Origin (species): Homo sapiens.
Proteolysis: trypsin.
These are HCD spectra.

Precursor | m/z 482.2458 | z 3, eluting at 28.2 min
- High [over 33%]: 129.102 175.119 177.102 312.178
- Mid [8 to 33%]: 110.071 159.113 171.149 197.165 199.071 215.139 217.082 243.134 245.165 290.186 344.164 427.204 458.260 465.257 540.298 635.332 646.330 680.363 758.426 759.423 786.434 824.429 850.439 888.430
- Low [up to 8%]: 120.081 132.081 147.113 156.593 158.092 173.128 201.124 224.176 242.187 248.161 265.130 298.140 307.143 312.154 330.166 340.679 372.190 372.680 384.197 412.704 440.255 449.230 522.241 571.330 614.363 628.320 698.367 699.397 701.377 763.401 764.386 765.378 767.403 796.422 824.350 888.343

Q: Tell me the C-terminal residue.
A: Arginine, R.

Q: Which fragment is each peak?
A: imm H = 110.071 | y_2^2 = 156.593 | y_1-17 = 158.092 | y_1 = 175.119 | b_2-18 = 224.176 | b_2 = 242.187 | int(LES-18) = 312.154 | y_2 = 312.178 | int(LES) = 330.166 | y_6-64^2 = 340.679 | y_5^2 = 344.164 | y_6^2 = 372.680 | y_3 = 427.204 | b_4-18 = 440.255 | b_4 = 458.260 | b_7 = 701.377

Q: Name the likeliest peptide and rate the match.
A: KLESVGSGM[Oxidation]LDHR
Chance of being right: 99%